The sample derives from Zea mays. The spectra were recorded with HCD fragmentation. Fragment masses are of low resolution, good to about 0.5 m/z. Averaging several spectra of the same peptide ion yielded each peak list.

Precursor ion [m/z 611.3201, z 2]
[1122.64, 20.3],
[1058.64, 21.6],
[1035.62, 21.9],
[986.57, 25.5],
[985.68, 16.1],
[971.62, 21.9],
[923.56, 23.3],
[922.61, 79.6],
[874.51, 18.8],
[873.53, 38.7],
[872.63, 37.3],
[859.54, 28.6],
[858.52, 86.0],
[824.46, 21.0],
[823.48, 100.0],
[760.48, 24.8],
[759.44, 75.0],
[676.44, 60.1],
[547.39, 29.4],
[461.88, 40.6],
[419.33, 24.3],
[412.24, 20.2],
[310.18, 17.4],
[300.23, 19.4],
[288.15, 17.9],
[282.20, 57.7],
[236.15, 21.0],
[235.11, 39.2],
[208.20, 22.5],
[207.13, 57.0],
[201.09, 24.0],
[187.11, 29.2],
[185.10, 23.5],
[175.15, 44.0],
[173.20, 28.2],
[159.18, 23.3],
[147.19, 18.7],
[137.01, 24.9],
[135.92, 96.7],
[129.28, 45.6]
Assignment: VSIVM[+15.9949]EQMIR, firm
Elemental formula: C51H92N14O16S2; Matched intensity: 44%; Cleavages seen: 9 of 9
Matched peaks: y1 (175.15); y2 (288.15); y3 (419.33); y4 (547.39); y5 (676.44); y6 (823.48); y6 2+ (412.24); y7 (922.61); y7 2+ (461.88); y8 (1035.62); y9 (1122.64); b2 (187.11); b3 (300.23); b3-H2O (282.20); a2 (159.18); y6 13C (824.46); y7 13C (923.56)